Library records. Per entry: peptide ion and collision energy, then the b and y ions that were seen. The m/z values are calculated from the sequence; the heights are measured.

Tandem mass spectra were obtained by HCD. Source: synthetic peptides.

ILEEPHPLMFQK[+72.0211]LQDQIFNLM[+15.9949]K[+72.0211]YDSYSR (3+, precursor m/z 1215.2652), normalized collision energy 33
175.119;70.7 y1
227.175;31.9 b2
262.151;27.0 y2
425.214;19.0 y3
512.246;100.0 y4
627.273;54.3 y5
719.372;29.8 b6
768.400;34.5 b12²⁺
790.337;43.3 y6
990.453;46.2 y7
1137.488;42.8 y8
1197.612;22.1 b19²⁺
1207.618;22.6 b10
1250.572;31.7 y9
1335.677;57.0 b11
1364.615;39.0 y10
1511.683;34.2 y11
1535.793;34.1 b12
1624.768;18.7 y12
1648.877;29.9 b13

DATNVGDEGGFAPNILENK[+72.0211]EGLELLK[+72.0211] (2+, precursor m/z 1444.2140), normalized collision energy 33
501.230;68.8 b5
1316.694;46.3 y10
1753.958;100.0 y14
1824.995;41.0 y15

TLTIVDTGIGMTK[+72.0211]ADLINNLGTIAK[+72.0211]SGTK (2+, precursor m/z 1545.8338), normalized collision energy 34
147.113;11.9 y1
215.139;79.0 b2
248.160;6.1 y2
305.182;21.8 y3
316.187;68.2 b3
392.214;76.9 y4
429.271;26.1 b4
528.339;12.6 b5
592.330;65.9 y5
643.366;6.7 b6
663.367;100.0 y6
776.451;29.6 y7
801.435;14.1 b8
877.499;17.2 y8
934.520;85.7 y9
1047.604;26.6 y10
1161.647;34.9 y11
1275.690;48.6 y12
1388.774;20.2 y13
1501.858;14.3 y14
1616.885;10.8 y15
1687.922;16.0 y16

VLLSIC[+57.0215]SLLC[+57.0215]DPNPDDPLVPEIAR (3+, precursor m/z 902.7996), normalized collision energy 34
175.119;51.6 y1
213.160;22.3 b2
585.336;100.0 y5
684.404;10.0 y6
894.541;99.3 y8
1009.568;10.8 y9
1221.647;29.6 y11
1432.743;12.0 y13

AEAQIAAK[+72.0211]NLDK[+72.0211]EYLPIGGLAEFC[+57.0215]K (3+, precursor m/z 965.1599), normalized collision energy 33
147.113;6.1 y1
201.087;15.0 b2
272.124;7.7 b3
400.183;14.1 b4
497.755;0.7 y9²⁺
513.267;11.7 b5
584.304;10.3 b6
655.341;7.3 b7
699.367;0.9 b12²⁺
763.888;0.8 b13²⁺
824.397;3.3 y7
855.457;9.9 b8
881.419;9.9 y8
962.990;3.4 y16²⁺
969.500;3.9 b9
1082.584;7.4 b10
1091.555;0.9 y10
1120.069;100.0 y18²⁺
1197.611;6.1 b11
1397.727;2.1 b12
1526.770;5.2 b13
1689.833;0.9 b14

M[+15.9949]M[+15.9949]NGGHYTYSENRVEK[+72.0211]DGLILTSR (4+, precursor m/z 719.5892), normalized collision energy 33
175.119;27.1 y1
238.645;4.6 y4²⁺
262.151;11.5 y2
295.078;12.2 b2
363.199;42.4 y3
476.283;100.0 y4
589.367;57.6 y5
702.451;8.3 y6
759.472;36.9 y7
785.064;4.9 y19³⁺
786.939;27.6 y13²⁺
823.079;8.8 y21³⁺
851.460;23.6 y14²⁺
874.499;13.7 y8
894.976;79.7 y15²⁺
976.508;84.7 y16²⁺
1027.032;89.0 y17²⁺
1074.615;7.5 y9
1108.563;47.3 y18²⁺
1203.658;7.3 y10
1234.114;6.0 y21²⁺

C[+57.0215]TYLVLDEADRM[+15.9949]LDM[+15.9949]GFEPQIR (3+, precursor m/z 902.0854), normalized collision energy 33
175.119;100.0 y1
288.203;28.1 y2
513.314;95.7 y4
642.357;28.0 y5
846.447;33.0 y7
920.422;21.2 y15²⁺
977.935;33.2 y16²⁺
993.482;31.9 y8
1034.477;55.6 y17²⁺
1084.012;48.7 y18²⁺
1222.085;20.7 y20²⁺

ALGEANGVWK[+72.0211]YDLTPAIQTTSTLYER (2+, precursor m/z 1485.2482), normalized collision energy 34
175.119;24.4 y1
185.128;9.2 b2
371.193;8.4 b4
768.389;15.2 y6
898.442;7.2 b9
970.484;11.9 y8
1098.543;25.2 y9
1098.558;25.2 b10
1211.627;11.1 y10
1379.717;100.0 y12
1480.764;24.9 y13
1593.848;24.4 y14
1708.875;21.1 y15
1871.938;11.9 y16
1871.954;11.9 b17

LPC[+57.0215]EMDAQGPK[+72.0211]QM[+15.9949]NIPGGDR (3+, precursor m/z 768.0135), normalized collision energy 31
174.087;1.6 y3²⁺
175.119;16.4 y1
211.144;3.0 b2
251.124;10.2 y5²⁺
290.146;1.3 y2
347.167;2.7 y3
404.189;9.0 y4
501.242;100.0 y5
502.235;19.1 y9²⁺
602.293;0.6 y10²⁺
614.326;4.8 y6
650.289;0.8 b11²⁺
650.819;11.3 y11²⁺
679.330;1.7 y12²⁺
728.369;10.2 y7
743.359;2.7 y13²⁺
778.878;1.5 y14²⁺
844.857;0.6 b14²⁺
875.404;12.0 y8
949.926;0.3 b16²⁺
1003.463;8.9 y9
1094.975;0.2 y19²⁺
1203.579;1.0 y10

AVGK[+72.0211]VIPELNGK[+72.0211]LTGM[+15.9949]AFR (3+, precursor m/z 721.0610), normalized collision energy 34
171.113;33.7 b2
175.119;27.5 y1
228.134;4.8 b3
322.187;14.2 y2
349.668;4.9 y6²⁺
393.224;12.4 y3
406.210;1.7 y7²⁺
428.250;52.4 b4
506.268;4.4 y8²⁺
527.319;45.7 b5
540.260;7.6 y4
597.281;45.8 y5
640.403;41.6 b6
698.329;100.0 y6
761.390;17.4 y13²⁺
811.413;88.3 y7
866.498;14.9 b8
979.582;9.3 b9
1011.529;10.9 y8
1068.551;20.2 y9
1093.625;2.1 b10
1150.647;6.9 b11
1182.594;12.5 y10
1295.678;6.2 y11
1424.720;1.9 y12
1521.773;6.4 y13

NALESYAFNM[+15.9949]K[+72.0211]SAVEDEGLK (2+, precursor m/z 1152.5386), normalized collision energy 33
147.113;38.3 y1
186.087;79.3 b2
260.197;10.2 y2
299.171;100.0 b3
317.218;42.2 y3
428.214;31.9 b4
446.261;47.2 y4
515.246;15.7 b5
561.288;58.3 y5
690.330;79.1 y6
749.346;14.6 b7
778.369;7.2 y13²⁺
789.399;48.2 y7
860.436;52.6 y8
947.468;84.3 y9
1147.584;49.4 y10
1294.620;18.8 y11
1408.662;33.8 y12
1555.731;29.9 y13
1626.768;25.4 y14

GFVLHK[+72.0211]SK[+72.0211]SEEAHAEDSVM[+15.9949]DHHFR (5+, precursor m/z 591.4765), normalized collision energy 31
175.119;97.4 y1
205.097;100.0 b2
230.127;22.7 y3²⁺
252.146;10.0 b6³⁺
298.656;41.3 y4²⁺
304.166;10.4 b3
322.187;40.1 y2
417.250;15.4 b4
429.687;6.4 y6²⁺
430.184;13.8 y10³⁺
459.246;20.4 y3
479.222;2.1 y7²⁺
499.549;8.2 y12³⁺
522.738;19.8 y8²⁺
554.309;12.5 b5
580.251;12.3 y9²⁺
596.305;23.2 y4
638.267;75.2 y16³⁺
644.772;4.8 y10²⁺
680.291;49.2 y11²⁺
704.973;17.5 y17³⁺
711.332;20.1 y5
733.984;14.5 y18³⁺
748.820;40.9 y12²⁺
754.425;2.5 b6
800.689;4.8 y19³⁺
832.376;11.5 b21³⁺
841.457;18.9 b7
848.860;7.5 y14²⁺
858.368;16.2 y6
956.898;5.1 y16²⁺
1041.573;5.0 b8
1100.472;2.6 y18²⁺
1288.537;3.7 y10
1359.575;0.9 y11

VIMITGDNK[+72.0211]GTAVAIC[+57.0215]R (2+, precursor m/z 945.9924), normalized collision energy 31
175.119;29.9 y1
213.160;100.0 b2
344.200;59.2 b3
457.284;9.2 b4
558.332;3.4 b5
638.819;0.3 y11²⁺
730.380;1.9 b7
790.424;0.2 y7
844.423;3.4 b8
847.445;11.6 y8
858.937;1.9 b16²⁺
1044.539;6.6 b9
1101.561;0.3 b10
1161.604;0.4 y10
1333.653;8.3 y12